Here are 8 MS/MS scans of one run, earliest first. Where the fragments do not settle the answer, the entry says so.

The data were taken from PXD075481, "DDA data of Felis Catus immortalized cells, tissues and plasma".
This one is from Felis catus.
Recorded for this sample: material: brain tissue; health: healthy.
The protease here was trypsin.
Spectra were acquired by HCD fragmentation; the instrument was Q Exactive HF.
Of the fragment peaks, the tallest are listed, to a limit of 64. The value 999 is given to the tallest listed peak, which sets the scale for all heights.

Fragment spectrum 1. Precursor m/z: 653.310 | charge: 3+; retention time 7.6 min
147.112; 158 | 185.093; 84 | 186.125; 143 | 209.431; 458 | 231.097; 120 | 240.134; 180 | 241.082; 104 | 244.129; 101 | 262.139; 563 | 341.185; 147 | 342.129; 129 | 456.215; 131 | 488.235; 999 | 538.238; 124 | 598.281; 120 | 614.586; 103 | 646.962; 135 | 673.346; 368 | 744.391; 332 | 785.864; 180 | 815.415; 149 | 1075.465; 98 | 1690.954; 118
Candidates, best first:
1. EEKPDKDGQDAAGKPEDK as its M+1 isotope (fairly high)
Modifications: none
Peak labels: [(488.24, "y4"), (262.14, "y2"), (673.35, "y6"), (744.39, "y7"), (785.86, "y15 2+"), (147.11, "y1"), (815.42, "y8"), (186.13, "GK internal"), (646.96, "prec-H2O 3+"), (342.13, "PED internal"), (231.10, "a2"), (241.08, "b2-H2O"), (244.13, "y2-H2O"), (185.09, "b3-H2O 2+")]

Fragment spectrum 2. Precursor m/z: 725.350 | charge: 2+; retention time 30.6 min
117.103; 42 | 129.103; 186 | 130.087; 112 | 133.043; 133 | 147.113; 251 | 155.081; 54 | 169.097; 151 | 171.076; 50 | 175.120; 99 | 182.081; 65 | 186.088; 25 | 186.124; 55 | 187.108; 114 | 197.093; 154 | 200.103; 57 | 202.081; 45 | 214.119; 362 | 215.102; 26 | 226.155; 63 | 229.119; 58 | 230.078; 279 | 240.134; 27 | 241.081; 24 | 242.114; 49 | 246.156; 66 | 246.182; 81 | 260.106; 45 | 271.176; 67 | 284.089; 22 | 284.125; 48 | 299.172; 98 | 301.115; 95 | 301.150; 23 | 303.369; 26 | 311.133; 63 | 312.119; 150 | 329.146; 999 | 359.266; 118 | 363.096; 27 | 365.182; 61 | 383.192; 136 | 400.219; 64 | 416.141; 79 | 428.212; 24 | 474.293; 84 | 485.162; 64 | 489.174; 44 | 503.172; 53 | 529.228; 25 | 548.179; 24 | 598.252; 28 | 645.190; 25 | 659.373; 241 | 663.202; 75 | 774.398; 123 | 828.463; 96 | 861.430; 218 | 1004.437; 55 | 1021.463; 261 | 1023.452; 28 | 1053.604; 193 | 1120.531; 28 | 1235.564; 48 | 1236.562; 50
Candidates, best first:
1. VNDVC(cam)SN(deam)GQDLVK as its M+1 isotope (fairly high)
Modifications: carbamidomethylation on C5 and deamidation on N7
Peak labels: [(329.15, "b3"), (214.12, "b2"), (230.08, "ND internal"), (1021.46, "y9"), (147.11, "y1"), (659.37, "y6"), (861.43, "y8"), (129.10, "y1-H2O"), (197.09, "b2-NH3"), (312.12, "b3-NH3"), (133.04, "imm. C(cam)"), (774.40, "y7"), (359.27, "y3"), (187.11, "DV-CO internal"), (130.09, "y1-NH3"), (301.12, "N(deam)GQ internal"), (474.29, "y4"), (246.18, "y2"), (416.14, "N(deam)GQD internal"), (400.22, "a4"), (311.13, "b3-H2O"), (229.12, "DL internal"), (186.12, "a2"), (1004.44, "y9-NH3"), (1236.56, "y11 M+1"), (1235.56, "y11"), (260.11, "VC(cam) internal"), (202.08, "ND-CO internal"), (489.17, "NDVC(cam) internal"), (1120.53, "y10"), (363.10, "C(cam)SN(deam) internal"), (215.10, "DV internal"), (186.09, "GQ internal"), (428.21, "b4"), (301.15, "a3")]

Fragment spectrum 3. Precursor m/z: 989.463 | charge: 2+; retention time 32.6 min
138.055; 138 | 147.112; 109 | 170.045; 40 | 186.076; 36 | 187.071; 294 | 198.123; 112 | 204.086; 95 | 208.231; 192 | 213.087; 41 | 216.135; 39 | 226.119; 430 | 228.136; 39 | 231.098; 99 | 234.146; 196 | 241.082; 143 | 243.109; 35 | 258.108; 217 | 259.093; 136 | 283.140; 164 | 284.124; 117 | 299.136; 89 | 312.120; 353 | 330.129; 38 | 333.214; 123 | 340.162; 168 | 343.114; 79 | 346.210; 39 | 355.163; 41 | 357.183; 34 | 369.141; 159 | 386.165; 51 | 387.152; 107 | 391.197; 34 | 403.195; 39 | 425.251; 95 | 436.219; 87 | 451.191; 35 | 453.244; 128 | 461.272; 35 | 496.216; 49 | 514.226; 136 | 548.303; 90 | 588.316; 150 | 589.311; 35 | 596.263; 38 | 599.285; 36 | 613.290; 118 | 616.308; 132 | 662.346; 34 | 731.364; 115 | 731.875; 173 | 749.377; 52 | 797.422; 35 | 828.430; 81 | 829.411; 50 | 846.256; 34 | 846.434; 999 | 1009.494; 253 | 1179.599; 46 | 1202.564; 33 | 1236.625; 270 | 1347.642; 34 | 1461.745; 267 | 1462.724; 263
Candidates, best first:
1. EEAGEPQGGLYPSNSQVSK as its M+1 isotope (fairly high)
2. EEAGEPQ(deam)GGLYPSNSQVSK (very low)
The 1 Da shift has two readings: isotope or deamidation.
Modifications: none
Peak labels for the first candidate: [(846.43, "y8"), (226.12, "PQ internal"), (312.12, "b3-H2O"), (187.07, "GE internal"), (1236.63, "y12"), (1461.75, "y14"), (1009.49, "y9"), (258.11, "EAG internal"), (234.15, "y2"), (340.16, "PQGG internal"), (283.14, "PQG internal"), (369.14, "b4-H2O"), (241.08, "b2-H2O"), (259.09, "b2"), (514.23, "PSNSQ internal"), (616.31, "PQGGLY internal"), (453.24, "PQGGL internal"), (333.21, "y3"), (613.29, "PSNSQV internal"), (284.12, "GEP internal"), (731.36, "y14 2+"), (198.12, "PQ-CO internal"), (147.11, "y1"), (387.15, "b4"), (231.10, "a2"), (548.30, "y5"), (299.14, "PSN internal"), (828.43, "y8-H2O"), (749.38, "y7"), (386.17, "PSNS internal"), (829.41, "y8-NH3"), (1179.60, "y11"), (355.16, "EPQ internal"), (216.14, "y2-H2O"), (228.14, "QV internal"), (330.13, "b3"), (461.27, "y4"), (243.11, "QGG internal"), (1347.64, "y13-NH3"), (662.35, "y6"), (391.20, "GGLY internal")]

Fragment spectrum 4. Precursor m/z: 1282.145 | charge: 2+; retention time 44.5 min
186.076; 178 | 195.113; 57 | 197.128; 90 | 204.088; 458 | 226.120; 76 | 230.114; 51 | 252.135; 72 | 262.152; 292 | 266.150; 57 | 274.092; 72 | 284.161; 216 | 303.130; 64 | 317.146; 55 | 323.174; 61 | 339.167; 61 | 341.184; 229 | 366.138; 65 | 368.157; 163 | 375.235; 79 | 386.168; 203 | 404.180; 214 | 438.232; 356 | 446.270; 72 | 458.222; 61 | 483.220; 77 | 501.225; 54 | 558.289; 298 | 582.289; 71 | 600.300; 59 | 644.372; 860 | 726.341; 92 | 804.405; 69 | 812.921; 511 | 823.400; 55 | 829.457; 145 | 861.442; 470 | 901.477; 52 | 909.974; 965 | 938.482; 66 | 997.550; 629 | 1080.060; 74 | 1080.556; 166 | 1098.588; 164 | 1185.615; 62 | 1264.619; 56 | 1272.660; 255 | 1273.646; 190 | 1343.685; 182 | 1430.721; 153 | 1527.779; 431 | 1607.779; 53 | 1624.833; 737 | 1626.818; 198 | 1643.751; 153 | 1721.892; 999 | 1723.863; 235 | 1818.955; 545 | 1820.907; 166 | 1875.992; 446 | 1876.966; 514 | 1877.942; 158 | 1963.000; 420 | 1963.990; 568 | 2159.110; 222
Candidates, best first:
1. SSGATPVSGPPPPSASSTPAGQPTAISR as its M+1 isotope (high)
Modifications: none
Peak labels: [(1721.89, "y18"), (909.97, "y19 2+"), (644.37, "y6"), (1624.83, "y17"), (997.55, "y10"), (1963.99, "y21 M+1"), (1818.96, "y19"), (812.92, "y17 2+"), (861.44, "y18 2+"), (1875.99, "y20"), (1527.78, "y16"), (1963.00, "y21"), (438.23, "PVSGP internal"), (262.15, "y2"), (1272.66, "y13"), (341.18, "PVSG internal"), (2159.11, "y23"), (284.16, "PVS internal"), (404.18, "b5"), (386.17, "b5-H2O"), (1343.69, "y14"), (1080.56, "y23 2+ M+1"), (1098.59, "y11"), (1430.72, "y15"), (829.46, "y8"), (726.34, "b9-H2O"), (197.13, "PV internal"), (375.24, "y3"), (483.22, "b6-H2O"), (226.12, "QP internal"), (1080.06, "y23 2+"), (252.14, "GPP internal"), (446.27, "y4"), (582.29, "b7-H2O"), (804.41, "y17-NH3 2+"), (938.48, "y20 2+"), (303.13, "b4"), (1185.62, "y12"), (339.17, "SGPP internal"), (600.30, "b7"), (195.11, "PP internal"), (266.15, "PVS-H2O internal"), (317.15, "SGAT internal"), (823.40, "b10-H2O"), (501.23, "b6"), (1607.78, "y17-NH3"), (230.11, "GAT internal")]

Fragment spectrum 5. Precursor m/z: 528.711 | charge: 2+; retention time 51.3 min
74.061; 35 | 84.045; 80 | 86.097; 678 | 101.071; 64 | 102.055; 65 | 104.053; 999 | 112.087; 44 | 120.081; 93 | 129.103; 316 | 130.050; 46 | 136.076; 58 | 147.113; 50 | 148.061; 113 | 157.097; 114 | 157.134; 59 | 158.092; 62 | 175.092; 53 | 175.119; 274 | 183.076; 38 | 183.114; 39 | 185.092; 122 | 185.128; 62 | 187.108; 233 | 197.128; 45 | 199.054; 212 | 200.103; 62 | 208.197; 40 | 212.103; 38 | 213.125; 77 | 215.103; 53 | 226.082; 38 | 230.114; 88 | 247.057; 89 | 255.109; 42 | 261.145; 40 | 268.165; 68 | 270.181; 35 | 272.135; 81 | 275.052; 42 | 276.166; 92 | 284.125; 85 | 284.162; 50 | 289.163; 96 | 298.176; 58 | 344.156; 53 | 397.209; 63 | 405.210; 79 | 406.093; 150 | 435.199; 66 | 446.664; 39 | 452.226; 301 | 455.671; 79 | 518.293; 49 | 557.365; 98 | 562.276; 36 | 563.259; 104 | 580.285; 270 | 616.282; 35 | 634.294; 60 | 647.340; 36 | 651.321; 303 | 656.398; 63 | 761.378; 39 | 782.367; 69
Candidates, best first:
1. C(pyrocam)MMAQYNR (medium)
Peak labels: [(104.05, "imm. M"), (651.32, "y5"), (452.23, "y3"), (175.12, "y1"), (580.29, "y4"), (406.09, "b3"), (563.26, "y4-NH3"), (289.16, "y2"), (247.06, "a2"), (272.14, "y2-NH3"), (84.05, "imm. Q-NH3"), (782.37, "y6"), (435.20, "y3-NH3"), (101.07, "imm. Q"), (200.10, "AQ internal"), (158.09, "y1-NH3"), (634.29, "y5-NH3"), (136.08, "imm. Y"), (112.09, "imm. R-NH3"), (275.05, "b2"), (562.28, "y4-H2O")]

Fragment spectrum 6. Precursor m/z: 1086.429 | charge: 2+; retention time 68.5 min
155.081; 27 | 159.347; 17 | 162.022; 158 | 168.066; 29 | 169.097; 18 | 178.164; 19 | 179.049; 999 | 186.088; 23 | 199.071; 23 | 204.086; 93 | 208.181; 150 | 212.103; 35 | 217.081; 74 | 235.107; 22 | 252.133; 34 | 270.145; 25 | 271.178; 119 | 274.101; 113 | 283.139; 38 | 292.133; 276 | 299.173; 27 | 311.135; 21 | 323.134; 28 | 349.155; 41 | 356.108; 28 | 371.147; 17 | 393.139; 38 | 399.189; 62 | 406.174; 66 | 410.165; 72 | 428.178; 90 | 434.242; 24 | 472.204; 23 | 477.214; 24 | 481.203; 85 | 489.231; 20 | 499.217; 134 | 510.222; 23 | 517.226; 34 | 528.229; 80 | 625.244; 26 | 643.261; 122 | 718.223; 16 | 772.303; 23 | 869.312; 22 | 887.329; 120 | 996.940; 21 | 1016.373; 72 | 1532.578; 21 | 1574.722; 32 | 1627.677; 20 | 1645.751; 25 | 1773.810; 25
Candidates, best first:
1. SEGATAPATEEDEDEYAGGLC(cam) (fairly high)
Modifications: carbamidomethylation on C21
Peak labels: [(179.05, "y1"), (292.13, "y2"), (499.22, "b6-H2O"), (643.26, "PATEED internal"), (274.10, "b3"), (428.18, "b5-H2O"), (528.23, "PATEE internal"), (217.08, "b2"), (406.17, "y4"), (399.19, "PATE internal"), (349.16, "y3"), (252.13, "TAP-H2O internal"), (517.23, "b6"), (299.17, "AGGL internal"), (270.15, "TAP internal"), (477.21, "y5"), (199.07, "b2-H2O"), (186.09, "AGG internal"), (235.11, "YA internal"), (1532.58, "b15"), (489.23, "a6"), (169.10, "AP internal")]

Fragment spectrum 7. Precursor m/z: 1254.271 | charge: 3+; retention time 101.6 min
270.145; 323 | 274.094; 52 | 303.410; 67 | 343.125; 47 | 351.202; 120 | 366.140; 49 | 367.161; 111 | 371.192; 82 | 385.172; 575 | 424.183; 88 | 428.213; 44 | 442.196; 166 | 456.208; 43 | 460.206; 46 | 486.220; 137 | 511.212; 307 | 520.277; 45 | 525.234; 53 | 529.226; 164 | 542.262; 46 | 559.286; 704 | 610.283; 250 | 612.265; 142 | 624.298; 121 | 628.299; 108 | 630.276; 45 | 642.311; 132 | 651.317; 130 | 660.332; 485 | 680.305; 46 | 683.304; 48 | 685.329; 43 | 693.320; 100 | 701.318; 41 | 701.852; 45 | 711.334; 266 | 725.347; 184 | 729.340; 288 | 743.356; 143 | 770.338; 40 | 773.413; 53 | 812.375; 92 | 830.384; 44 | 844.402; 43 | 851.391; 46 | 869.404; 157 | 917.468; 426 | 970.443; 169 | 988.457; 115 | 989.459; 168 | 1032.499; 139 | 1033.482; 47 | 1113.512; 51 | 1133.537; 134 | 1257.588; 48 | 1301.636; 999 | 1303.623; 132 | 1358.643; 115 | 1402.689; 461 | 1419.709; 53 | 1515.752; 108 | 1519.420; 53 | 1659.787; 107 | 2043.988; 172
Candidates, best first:
1. SATPATDGSVTPATDGSVTPATDGSITPATDGSITPATDR as its M+1 isotope (fairly high)
Modifications: none
Peak labels: [(1301.64, "y13"), (559.29, "y5"), (385.17, "PATD internal"), (660.33, "y6"), (1402.69, "y14"), (917.47, "y9"), (270.15, "ATP internal"), (2043.99, "y21"), (970.44, "b11-H2O"), (989.46, "b11 M+1"), (442.20, "PATDG internal"), (529.23, "PATDGS internal"), (869.40, "b10-H2O"), (1032.50, "y10"), (1133.54, "y11"), (642.31, "y6-H2O"), (651.32, "y13 2+"), (988.46, "b11"), (1515.75, "y15"), (1659.79, "y17"), (693.32, "y14-NH3 2+"), (371.19, "TPAT internal"), (773.41, "y7"), (1257.59, "b14"), (683.30, "b8-H2O"), (542.26, "y5-NH3"), (701.85, "y14 2+"), (428.21, "b5"), (701.32, "b8"), (770.34, "b9-H2O")]

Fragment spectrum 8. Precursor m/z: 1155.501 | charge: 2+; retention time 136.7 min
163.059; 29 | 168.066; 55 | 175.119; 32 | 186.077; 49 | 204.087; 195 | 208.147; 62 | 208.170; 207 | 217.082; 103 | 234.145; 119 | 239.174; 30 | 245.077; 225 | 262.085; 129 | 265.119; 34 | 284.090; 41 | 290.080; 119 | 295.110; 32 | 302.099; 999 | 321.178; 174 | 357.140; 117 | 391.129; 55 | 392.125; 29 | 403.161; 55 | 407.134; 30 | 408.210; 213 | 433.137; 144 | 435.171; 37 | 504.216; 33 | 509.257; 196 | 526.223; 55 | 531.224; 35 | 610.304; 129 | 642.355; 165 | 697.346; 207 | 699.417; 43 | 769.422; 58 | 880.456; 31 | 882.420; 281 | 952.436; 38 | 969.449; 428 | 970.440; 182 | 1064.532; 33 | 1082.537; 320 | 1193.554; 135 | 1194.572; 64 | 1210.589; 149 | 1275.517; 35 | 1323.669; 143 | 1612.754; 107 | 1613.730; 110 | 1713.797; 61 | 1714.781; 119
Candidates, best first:
1. DEGMYTC(cam)ELQLSGQSTTSSSK as its M+1 isotope (high)
Modifications: carbamidomethylation on C7
Peak labels: [(302.10, "b3"), (969.45, "y10"), (1082.54, "y11"), (882.42, "y9"), (245.08, "b2"), (408.21, "y4"), (697.35, "y7"), (509.26, "y5"), (321.18, "y3"), (1210.59, "y12"), (433.14, "b4"), (1323.67, "y13"), (1193.55, "y12-NH3"), (262.09, "TC(cam) internal"), (610.30, "y6"), (290.08, "C(cam)E internal"), (234.15, "y2"), (1612.75, "y15"), (217.08, "a2"), (1713.80, "y16"), (391.13, "TC(cam)E internal"), (284.09, "b3-H2O"), (531.22, "C(cam)ELQ internal"), (265.12, "YT internal"), (1064.53, "y11-H2O"), (504.22, "TC(cam)EL internal"), (295.11, "MY internal")]